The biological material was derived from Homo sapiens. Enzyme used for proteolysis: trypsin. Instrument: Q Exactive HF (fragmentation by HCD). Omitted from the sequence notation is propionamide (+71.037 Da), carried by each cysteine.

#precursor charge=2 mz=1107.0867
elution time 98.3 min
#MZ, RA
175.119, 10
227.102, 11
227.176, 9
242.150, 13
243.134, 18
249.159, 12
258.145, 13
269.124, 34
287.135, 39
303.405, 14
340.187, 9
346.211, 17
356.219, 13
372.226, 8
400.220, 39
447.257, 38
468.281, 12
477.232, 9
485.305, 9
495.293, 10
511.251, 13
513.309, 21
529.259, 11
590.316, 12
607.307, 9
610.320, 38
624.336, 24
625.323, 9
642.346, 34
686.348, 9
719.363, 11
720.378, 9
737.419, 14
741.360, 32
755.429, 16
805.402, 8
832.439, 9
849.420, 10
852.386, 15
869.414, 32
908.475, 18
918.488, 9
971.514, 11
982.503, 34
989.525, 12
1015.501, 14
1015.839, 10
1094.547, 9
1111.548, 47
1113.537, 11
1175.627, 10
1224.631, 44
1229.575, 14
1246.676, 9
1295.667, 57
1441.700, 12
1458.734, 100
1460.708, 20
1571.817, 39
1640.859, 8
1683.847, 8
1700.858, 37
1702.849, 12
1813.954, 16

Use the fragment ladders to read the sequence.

Charge 2+ and m/z 1107.0867 put the neutral mass of the precursor at 2212.159 Da.

We read the y series from the C-terminus, starting from water plus a proton (19.018):
y? 346.211: +327.193 = an unread stretch
y? 447.257: +101.046 = T
y? 610.320: +163.063 = Y
y? 741.360: +131.040 = M
y? 869.414: +128.054 = Q
y? 982.503: +113.089 = L/I
y? 1111.548: +129.045 = E
y? 1224.631: +113.083 = L/I
y? 1295.667: +71.036 = A
y? 1458.734: +163.067 = Y
y? 1571.817: +113.083 = L/I
y? 1700.858: +129.041 = E
y? 1813.954: +113.096 = L/I
The gap from the last y ion to the whole peptide (MH+) is 399.21, which corresponds to an unread stretch

b ions read from the N-terminal end; the starting point is a proton (1.007):
b? 287.135: +286.128 = an unread stretch
b? 400.220: +113.085 = L/I
b? 513.309: +113.089 = L/I
b? 642.346: +129.037 = E
b? 755.429: +113.083 = L/I
b? 918.488: +163.059 = Y
b? 989.525: +71.037 = A

These steps get as far as {286.128}LLELYALELQMYT{327.193}, leaving the gaps open. L is written for L/I.

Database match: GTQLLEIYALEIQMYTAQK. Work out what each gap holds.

- GTQ: calculated 286.128, observed 286.128
- AQK: calculated 327.191, observed 327.193
Its calculated mass is 2212.145 Da, and the precursor gives 2212.159.

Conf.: very high, 99%
Peak identities: int LL 227.176, int QL 242.150, int LE 243.134, y2-NH3 258.145, b3-H2O 269.124, b3 287.135, y3 346.211, int LLE 356.219, a4 372.226, b4 400.220, y4 447.257, int EIYA 477.232, a5 485.305, b5-H2O 495.293, b5 513.309, y5 610.320, b6-H2O 624.336, b6-NH3 625.323, b6 642.346, b7-H2O 737.419, y6 741.360, b7 755.429, y7-NH3 852.386, y7 869.414, b8 918.488, b9-H2O 971.514, y8 982.503, b9 989.525, y9 1111.548, y10 1224.631, y11 1295.667, y12-NH3 1441.700, y12 1458.734, y13 1571.817, y14-NH3 1683.847, y14 1700.858, y15 1813.954